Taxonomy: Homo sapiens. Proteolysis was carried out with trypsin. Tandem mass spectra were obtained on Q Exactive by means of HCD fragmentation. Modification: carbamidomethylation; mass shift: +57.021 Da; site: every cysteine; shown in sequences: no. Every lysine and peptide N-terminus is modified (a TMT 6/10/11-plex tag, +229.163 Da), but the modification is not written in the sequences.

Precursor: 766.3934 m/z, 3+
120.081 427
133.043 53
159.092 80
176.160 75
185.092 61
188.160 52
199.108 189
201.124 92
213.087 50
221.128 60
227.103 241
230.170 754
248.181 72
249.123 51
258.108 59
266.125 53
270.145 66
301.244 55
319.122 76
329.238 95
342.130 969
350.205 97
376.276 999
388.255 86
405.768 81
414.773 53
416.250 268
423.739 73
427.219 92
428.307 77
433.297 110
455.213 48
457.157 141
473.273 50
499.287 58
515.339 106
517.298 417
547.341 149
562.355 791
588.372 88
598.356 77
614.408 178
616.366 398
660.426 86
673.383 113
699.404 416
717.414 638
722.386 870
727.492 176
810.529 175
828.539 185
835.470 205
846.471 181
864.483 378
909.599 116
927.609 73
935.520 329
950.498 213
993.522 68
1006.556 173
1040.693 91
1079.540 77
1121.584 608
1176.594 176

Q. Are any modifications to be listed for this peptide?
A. Nope.

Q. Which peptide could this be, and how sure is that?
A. WTVTFAADPEDICWK
Match probability: 99%
Runners-up: none in contention

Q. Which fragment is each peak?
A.
376.28,y1
562.36,y2
722.39,y3
835.47,y4
950.50,y5
1079.54,y6
1176.59,y7
416.25,b1
517.30,b2
616.37,b3
717.41,b4
864.48,b5
935.52,b6
1006.56,b7
1121.58,b8
499.29,b2-H2O
598.36,b3-H2O
699.40,b4-H2O
846.47,b5-H2O
388.26,a1
588.37,a3
185.09,internal DP-CO
199.11,internal PE-CO
201.12,internal TV
213.09,internal DP
221.13,internal TF-CO
227.10,internal PE
249.12,internal TF
258.11,internal AAD
342.13,internal DPE
455.21,internal PEDI
457.16,internal DPED
120.08,imm F
133.04,imm C(cam)
159.09,imm W
230.17,whole tag

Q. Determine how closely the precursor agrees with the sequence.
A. The deviation from the calculated m/z of 766.3941 is -0.9 ppm.

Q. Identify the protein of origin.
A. Mechanosensitive cation channel TMEM63A (TMEM63A, O94886), residues 395 to 409.

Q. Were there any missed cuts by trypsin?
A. Missed cleavages: none.